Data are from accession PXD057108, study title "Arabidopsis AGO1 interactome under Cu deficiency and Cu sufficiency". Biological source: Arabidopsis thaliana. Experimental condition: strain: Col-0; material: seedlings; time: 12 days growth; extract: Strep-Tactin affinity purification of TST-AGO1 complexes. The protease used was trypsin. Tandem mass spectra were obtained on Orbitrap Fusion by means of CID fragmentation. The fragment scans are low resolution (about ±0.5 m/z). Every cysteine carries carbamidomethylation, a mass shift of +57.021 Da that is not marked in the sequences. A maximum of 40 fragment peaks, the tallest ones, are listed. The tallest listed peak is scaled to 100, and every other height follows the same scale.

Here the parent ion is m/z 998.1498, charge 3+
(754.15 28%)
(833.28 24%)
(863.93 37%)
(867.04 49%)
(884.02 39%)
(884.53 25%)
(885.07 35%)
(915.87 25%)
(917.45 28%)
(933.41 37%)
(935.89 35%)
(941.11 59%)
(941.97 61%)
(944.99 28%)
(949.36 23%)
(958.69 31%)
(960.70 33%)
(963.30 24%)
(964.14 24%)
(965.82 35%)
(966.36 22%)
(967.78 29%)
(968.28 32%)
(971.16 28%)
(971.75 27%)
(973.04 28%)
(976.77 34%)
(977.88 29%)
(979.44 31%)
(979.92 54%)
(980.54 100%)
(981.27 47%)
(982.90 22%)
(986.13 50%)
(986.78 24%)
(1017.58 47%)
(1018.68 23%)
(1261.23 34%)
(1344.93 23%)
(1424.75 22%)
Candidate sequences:
  DPNHPSLGGPMNAIGSEGMIGQSNASALAAK (60%)
Marked peaks:
(754.15 28%) <unassigned>
(833.28 24%) <unassigned>
(863.93 37%) <unassigned>
(867.04 49%) <unassigned>
(884.02 39%) <unassigned>
(884.53 25%) <unassigned>
(885.07 35%) <unassigned>
(915.87 25%) <unassigned>
(917.45 28%) <unassigned>
(933.41 37%) <unassigned>
(935.89 35%) <unassigned>
(941.11 59%) <unassigned>
(941.97 61%) <unassigned>
(944.99 28%) <unassigned>
(949.36 23%) <unassigned>
(958.69 31%) <unassigned>
(960.70 33%) <y10>
(963.30 24%) <unassigned>
(964.14 24%) <unassigned>
(965.82 35%) <unassigned>
(966.36 22%) <unassigned>
(967.78 29%) <unassigned>
(968.28 32%) <unassigned>
(971.16 28%) <unassigned>
(971.75 27%) <unassigned>
(973.04 28%) <unassigned>
(976.77 34%) <unassigned>
(977.88 29%) <unassigned>
(979.44 31%) <unassigned>
(979.92 54%) <unassigned>
(980.54 100%) <unassigned>
(981.27 47%) <unassigned>
(982.90 22%) <unassigned>
(986.13 50%) <unassigned>
(986.78 24%) <unassigned>
(1017.58 47%) <y11>
(1018.68 23%) <y11 iso1>
(1261.23 34%) <unassigned>
(1344.93 23%) <unassigned>
(1424.75 22%) <unassigned>